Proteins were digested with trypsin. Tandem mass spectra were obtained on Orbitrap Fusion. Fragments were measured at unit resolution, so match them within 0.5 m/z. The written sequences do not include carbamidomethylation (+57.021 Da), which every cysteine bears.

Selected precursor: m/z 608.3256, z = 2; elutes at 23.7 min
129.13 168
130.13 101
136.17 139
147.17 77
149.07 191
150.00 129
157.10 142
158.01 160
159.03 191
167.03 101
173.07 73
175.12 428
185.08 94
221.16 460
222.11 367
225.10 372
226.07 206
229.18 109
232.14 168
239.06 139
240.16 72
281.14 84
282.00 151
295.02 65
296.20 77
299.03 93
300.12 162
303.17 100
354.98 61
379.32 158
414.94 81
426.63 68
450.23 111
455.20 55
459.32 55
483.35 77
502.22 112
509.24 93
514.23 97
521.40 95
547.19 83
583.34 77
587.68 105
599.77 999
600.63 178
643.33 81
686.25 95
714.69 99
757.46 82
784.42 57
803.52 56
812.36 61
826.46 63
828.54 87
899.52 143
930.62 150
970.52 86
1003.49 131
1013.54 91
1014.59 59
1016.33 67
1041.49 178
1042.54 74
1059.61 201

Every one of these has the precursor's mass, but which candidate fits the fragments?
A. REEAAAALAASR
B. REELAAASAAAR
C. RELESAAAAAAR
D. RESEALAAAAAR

D fits best.

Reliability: firm, 99%
Peaks accounted for: a1 at 129.13; y1-H2O at 157.10; y1 at 175.12; y2-NH3 at 229.18; b8++ at 414.94; b9++ at 450.23; y5 at 459.32; b4 at 502.22; b11++ or y11-H2O++ at 521.40; p-H2O++ at 599.77; y7 at 643.33; b6 at 686.25; b7 at 757.46; y9-NH3 at 826.46; b8 at 828.54; b9 at 899.52; y10 at 930.62; b10 at 970.52; a11 at 1013.54; b11 at 1041.49; y11 at 1059.61